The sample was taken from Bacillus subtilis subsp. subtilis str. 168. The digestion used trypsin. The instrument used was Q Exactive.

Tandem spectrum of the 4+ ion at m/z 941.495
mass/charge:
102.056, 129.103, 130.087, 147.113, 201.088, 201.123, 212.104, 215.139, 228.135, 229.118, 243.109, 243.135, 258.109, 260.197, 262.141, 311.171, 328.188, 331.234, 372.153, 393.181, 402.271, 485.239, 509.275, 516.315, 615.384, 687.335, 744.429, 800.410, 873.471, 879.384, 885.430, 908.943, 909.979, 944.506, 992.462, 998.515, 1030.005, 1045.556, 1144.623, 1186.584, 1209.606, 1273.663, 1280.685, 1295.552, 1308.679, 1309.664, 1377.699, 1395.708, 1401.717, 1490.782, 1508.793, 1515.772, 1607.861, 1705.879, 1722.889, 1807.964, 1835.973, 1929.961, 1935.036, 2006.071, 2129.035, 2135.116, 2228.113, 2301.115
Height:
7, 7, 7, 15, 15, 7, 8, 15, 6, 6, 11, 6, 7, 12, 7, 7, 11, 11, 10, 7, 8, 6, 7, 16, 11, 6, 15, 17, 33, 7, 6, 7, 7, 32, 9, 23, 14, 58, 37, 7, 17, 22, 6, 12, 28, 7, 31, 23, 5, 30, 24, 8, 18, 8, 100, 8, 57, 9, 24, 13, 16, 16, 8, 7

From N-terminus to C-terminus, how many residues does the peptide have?
36 residues long.

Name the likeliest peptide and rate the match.
#1 LN[Deamidated]GGAMRVPTPNVSLVDLVAELNQEVTAEEVNAALK, 0.90

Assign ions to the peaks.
{"102.056": "imm(E)", "129.103": "y1-H2O", "130.087": "y1-NH3", "147.113": "y1", "201.088": "internal AE", "201.123": "a2", "212.104": "internal PN", "215.139": "internal EL-CO", "228.135": "internal LN", "229.118": "b2", "243.109": "internal NQ", "243.135": "internal EL", "258.109": "internal QE", "260.197": "y2", "311.171": "internal PNV", "328.188": "internal LVD", "331.234": "y3", "372.153": "internal NQE", "402.271": "y4", "485.239": "internal ELNQ", "509.275": "internal PTPNV", "516.315": "y5", "615.384": "y6", "744.429": "y7", "800.410": "b8", "873.471": "y8", "909.979": "b18-NH3++", "944.506": "y9", "998.515": "b10", "1045.556": "y10", "1144.623": "y11", "1209.606": "b12", "1273.663": "y12", "1280.685": "a13", "1308.679": "b13", "1377.699": "b14-H2O", "1395.708": "b14", "1401.717": "y13", "1490.782": "b15-H2O", "1508.793": "b15", "1515.772": "y14", "1607.861": "b16", "1722.889": "b17", "1835.973": "b18", "1935.036": "b19", "2006.071": "b20", "2135.116": "b21"}

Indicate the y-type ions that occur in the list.
y1, y2, y3, y4, y5, y6, y7, y8, y9, y10, y11, y12, y13 and y14.